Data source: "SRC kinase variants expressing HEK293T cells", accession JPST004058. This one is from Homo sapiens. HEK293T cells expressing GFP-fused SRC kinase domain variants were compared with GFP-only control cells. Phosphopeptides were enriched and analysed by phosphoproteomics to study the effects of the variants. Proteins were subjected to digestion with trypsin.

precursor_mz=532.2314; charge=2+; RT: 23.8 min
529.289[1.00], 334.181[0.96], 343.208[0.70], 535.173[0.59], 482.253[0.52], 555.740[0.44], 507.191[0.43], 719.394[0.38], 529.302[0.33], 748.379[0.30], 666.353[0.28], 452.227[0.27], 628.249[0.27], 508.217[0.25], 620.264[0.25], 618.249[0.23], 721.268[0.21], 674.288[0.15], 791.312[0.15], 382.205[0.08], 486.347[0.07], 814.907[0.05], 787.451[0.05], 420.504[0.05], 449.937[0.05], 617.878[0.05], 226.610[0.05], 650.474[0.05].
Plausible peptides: {"GY(ph)PHWPAR": "99%"}
Molecular formula: C47H63N14O13P; Theoretical neutral mass: 1062.4437 Da; Precursor error: +4.3 ppm; Explained intensity: 32%; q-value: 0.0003; Neutral mass: 1062.448 Da; Residues whose order the peaks leave open: G1-Y2, P6-R8
Marked peaks:
- 343.208: y3
- 529.289: y4
- 666.353: y5
- 382.205: y6(2+)
- 535.173: b4